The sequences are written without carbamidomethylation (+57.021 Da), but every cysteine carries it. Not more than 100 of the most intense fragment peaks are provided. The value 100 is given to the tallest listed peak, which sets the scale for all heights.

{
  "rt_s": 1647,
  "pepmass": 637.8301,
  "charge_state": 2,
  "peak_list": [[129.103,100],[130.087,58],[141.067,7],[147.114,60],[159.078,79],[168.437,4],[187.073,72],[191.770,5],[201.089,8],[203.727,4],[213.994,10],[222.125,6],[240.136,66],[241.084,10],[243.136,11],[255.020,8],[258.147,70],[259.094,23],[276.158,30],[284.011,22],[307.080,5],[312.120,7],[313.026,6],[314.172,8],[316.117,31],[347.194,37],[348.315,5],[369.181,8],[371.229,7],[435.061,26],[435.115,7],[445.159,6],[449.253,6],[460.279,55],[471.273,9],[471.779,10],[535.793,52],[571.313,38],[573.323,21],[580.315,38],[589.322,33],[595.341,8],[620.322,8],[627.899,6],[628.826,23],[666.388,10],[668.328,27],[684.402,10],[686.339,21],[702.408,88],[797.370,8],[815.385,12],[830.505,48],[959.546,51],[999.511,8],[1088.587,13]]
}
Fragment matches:
147.11 y1
276.16 y2
347.19 y3
460.28 y4
589.32 y5
702.41 y6
830.51 y7
959.55 y8
1088.59 y9
580.32 y10 2+
187.07 b2
316.12 b3
445.16 b4
686.34 b6
815.39 b7
999.51 b9
129.10 y1-H2O
130.09 y1-NH3
258.15 y2-H2O
571.31 y5-H2O
684.40 y6-H2O
471.27 y8-H2O 2+
535.79 y9-H2O 2+
668.33 b6-H2O
797.37 b7-H2O
159.08 a2
628.83 parent-H2O 2+
201.09 internal AQ(+0.98)
241.08 internal Q(+0.98)E-H2O
243.14 internal LE
259.09 internal Q(+0.98)E
314.17 internal ELA
371.23 internal EKL
471.78 y8-H2O 2+ 13C
Potential peptides:
#1 DAQ(+0.98)EKLELAEK: near certain
Formula: C54H91N13O22
Theoretical neutral mass: 1273.6402 Da
Precursor error: +4.3 ppm
Matched intensity: 82%
Bond coverage: 10 of 10

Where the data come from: Organism: Homo sapiens. Digestion: trypsin. MS2 fragmentation method: HCD.